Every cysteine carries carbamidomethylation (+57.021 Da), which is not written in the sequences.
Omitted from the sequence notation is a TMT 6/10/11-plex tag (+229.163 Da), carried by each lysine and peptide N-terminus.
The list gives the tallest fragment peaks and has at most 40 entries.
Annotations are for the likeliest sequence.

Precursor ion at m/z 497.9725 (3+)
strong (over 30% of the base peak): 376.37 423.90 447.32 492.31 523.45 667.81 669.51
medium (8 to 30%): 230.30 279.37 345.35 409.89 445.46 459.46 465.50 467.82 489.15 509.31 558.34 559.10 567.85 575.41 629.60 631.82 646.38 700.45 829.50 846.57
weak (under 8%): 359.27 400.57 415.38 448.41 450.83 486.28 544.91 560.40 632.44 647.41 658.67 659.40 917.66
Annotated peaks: {"376.37": "y(1)+", "447.32": "y(2)+", "575.41": "y(3)+", "917.66": "b(6)+", "459.46": "b(6)++", "523.45": "b(7)++", "559.10": "b(8)++", "558.34": "y(3)-NH3+", "544.91": "y(8)-H2O++", "423.90": "y(6)++ or b(5)++", "646.38": "y(4)+ or b(3)+", "829.50": "y(6)-NH3+ or b(5)-NH3+", "846.57": "b(5)+ or y(6)+", "492.31": "precursor-H2O+++", "448.41": "y(2)+ iso1"}
Leading candidate: RLFAEAQAK (confidence 99%)
Formula: C62[13C]8H116N16[15N]2O17; Bonds covered: 3 of 8

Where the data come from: Sample organism: Paratrimastix pyriformis. Conditions of this sample: material: cells; tmt channels: differential centrifugation subcellular fractions (LOPIT). The protease used was trypsin. The instrument in this experiment was Orbitrap Fusion; ions were fragmented by CID. Fragment tolerance: 0.5 m/z.